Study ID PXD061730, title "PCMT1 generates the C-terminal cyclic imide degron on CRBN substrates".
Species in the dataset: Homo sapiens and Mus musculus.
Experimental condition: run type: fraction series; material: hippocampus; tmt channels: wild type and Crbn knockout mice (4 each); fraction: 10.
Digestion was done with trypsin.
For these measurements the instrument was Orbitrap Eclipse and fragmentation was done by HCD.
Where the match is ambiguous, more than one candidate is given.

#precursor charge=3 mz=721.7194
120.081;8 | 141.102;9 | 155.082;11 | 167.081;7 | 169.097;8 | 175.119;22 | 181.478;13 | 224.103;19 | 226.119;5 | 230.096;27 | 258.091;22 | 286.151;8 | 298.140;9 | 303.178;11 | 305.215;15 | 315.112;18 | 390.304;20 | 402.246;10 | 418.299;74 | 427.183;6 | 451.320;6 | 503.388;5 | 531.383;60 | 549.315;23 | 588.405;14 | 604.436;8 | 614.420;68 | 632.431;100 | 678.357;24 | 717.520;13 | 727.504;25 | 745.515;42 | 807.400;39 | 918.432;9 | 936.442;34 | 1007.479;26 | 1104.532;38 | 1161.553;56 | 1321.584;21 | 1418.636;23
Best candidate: (+304.21)-LLTLPC(+57.02)GPAEEEFVQR [almost certain, 99%]
Cleavages seen: 15 of 15 | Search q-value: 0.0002 | Order taken from the database: none
Matched peaks:
120.081;8 [immonium F] | 141.102;9 [internal PA-CO] | 155.082;11 [internal GP] | 167.081;7 [none] | 169.097;8 [internal PA] | 175.119;22 [y1] | 181.478;13 [none] | 224.103;19 [none] | 226.119;5 [internal GPA] | 230.096;27 [internal PC(+57.02)-CO] | 258.091;22 [internal PC(+57.02)] | 286.151;8 [y2-NH3] | 298.140;9 [internal PAE] | 303.178;11 [y2] | 305.215;15 [cleaved tag] | 315.112;18 [internal PC(+57.02)G] | 390.304;20 [a1] | 402.246;10 [y3] | 418.299;74 [b1] | 427.183;6 [internal PAEE] | 451.320;6 [none] | 503.388;5 [a2] | 531.383;60 [b2] | 549.315;23 [y4] | 588.405;14 [none] | 604.436;8 [a3] | 614.420;68 [b3-H2O] | 632.431;100 [b3] | 678.357;24 [y5] | 717.520;13 [a4] | 727.504;25 [b4-H2O] | 745.515;42 [b4] | 807.400;39 [y6] | 918.432;9 [y7-H2O] | 936.442;34 [y7] | 1007.479;26 [y8] | 1104.532;38 [y9] | 1161.553;56 [y10] | 1321.584;21 [y11] | 1418.636;23 [y12]